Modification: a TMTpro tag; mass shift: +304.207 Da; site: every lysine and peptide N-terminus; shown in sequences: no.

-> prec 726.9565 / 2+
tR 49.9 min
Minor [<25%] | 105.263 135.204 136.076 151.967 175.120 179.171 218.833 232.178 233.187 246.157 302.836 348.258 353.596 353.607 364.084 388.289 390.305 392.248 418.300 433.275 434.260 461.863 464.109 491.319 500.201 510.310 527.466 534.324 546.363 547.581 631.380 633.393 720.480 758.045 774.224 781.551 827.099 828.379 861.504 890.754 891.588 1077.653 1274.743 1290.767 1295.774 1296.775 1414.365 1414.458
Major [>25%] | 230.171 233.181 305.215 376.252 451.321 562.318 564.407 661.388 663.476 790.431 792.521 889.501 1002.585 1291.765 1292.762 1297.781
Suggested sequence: AGEVEVLK (99%)
Precursor error: +9.6 ppm
Matched intensity: 63%
Bonds covered: 7 of 7
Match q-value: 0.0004
Neutral mass: 1451.898 Da
Order not fixed by the main ion series: none
Peaks accounted for: {"305.22": "cleaved tag", "348.26": "a_1", "376.25": "b_1", "433.28": "b_2", "451.32": "y_1", "534.32": "a_3", "562.32": "b_3", "564.41": "y_2", "633.39": "a_4", "661.39": "b_4", "663.48": "y_3", "790.43": "b_5", "792.52": "y_4", "861.50": "a_6", "889.50": "b_6", "891.59": "y_5", "1002.59": "b_7", "1077.65": "y_7"}

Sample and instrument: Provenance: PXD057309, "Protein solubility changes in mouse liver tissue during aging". This one is from Mus musculus. Conditions of this sample: run type: fraction series; material: liver; fraction: 31. Proteolysis was carried out with trypsin. The mass spectrometer used was Orbitrap Exploris 480, with HCD as the fragmentation method.